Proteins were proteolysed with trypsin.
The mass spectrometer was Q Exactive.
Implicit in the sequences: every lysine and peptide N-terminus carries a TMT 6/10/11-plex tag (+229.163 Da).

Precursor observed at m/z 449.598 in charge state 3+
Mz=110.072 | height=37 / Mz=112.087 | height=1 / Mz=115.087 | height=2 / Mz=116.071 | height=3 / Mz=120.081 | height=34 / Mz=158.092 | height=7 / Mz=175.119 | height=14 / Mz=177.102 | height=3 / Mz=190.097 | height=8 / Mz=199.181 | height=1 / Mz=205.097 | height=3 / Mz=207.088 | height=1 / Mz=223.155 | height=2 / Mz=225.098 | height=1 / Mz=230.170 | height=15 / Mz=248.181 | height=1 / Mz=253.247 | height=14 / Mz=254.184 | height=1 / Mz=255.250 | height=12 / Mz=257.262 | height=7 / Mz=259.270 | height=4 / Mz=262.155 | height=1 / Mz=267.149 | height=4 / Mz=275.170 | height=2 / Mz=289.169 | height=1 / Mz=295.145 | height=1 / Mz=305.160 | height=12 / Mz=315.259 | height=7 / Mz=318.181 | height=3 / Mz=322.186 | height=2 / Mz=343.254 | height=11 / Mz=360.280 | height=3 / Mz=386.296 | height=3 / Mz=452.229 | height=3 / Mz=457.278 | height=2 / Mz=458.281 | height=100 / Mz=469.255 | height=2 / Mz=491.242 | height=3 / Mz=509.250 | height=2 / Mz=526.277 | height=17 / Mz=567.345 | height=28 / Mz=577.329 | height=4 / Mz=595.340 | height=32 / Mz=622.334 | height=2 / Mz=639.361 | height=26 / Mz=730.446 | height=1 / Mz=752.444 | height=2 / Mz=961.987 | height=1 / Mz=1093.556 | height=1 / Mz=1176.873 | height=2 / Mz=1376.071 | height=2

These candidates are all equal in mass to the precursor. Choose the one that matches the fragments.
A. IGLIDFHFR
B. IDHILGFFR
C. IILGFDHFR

Answer: B, IDHILGFFR. b and y ions matched in the spectrum: 3 for A, 9 for B and 3 for C.

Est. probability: 99%
Peak assignments: 458.281 (b2), 110.072 (H immonium), 120.081 (F immonium), 595.340 (b3), 567.345 (a3), 639.361 (y5), 526.277 (y4), 230.170 (whole tag), 175.119 (y1), 305.160 (y2-NH3), 343.254 (b1), 315.259 (a1), 158.092 (y1-NH3), 267.149 (internal FF-CO), 577.329 (b3-H2O), 177.102 (internal GF-CO), 205.097 (internal GF), 318.181 (internal LGF), 452.229 (y3-NH3), 752.444 (y6), 622.334 (y5-NH3), 509.250 (y4-NH3), 322.186 (y2), 469.255 (y3), 289.169 (b3-H2O²⁺), 295.145 (internal FF), 112.087 (R-NH3 immonium)